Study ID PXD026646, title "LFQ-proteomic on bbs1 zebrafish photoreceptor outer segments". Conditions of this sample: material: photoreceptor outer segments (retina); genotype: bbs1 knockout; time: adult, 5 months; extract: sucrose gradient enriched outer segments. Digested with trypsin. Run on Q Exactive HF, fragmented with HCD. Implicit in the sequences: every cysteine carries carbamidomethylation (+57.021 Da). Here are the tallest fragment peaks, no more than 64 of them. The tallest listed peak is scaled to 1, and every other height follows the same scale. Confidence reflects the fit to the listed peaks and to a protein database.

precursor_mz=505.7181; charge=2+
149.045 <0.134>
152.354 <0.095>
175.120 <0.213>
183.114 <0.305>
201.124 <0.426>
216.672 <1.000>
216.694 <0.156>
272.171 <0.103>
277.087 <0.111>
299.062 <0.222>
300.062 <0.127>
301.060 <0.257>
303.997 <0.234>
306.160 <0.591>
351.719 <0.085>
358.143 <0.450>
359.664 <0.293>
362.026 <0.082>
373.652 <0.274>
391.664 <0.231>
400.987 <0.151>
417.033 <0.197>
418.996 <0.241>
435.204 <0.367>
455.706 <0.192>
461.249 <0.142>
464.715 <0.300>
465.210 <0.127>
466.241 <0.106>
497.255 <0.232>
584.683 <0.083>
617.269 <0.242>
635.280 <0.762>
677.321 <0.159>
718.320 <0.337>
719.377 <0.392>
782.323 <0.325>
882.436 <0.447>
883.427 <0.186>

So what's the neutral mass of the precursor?
Neutral mass = 2 × (m/z − 1.00728) = 1009.422 Da.

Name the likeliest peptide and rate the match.
EVM[Oxidation]EAEMR - very high

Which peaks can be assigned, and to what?
635.280 [y5], 306.160 [y2], 358.143 [b3-H2O], 201.124 [a2], 435.204 [y3], 718.320 [y6-CH4SO], 782.323 [y6], 359.664 [y6-CH4SO++], 617.269 [y5-H2O], 391.664 [y6++], 175.120 [y1]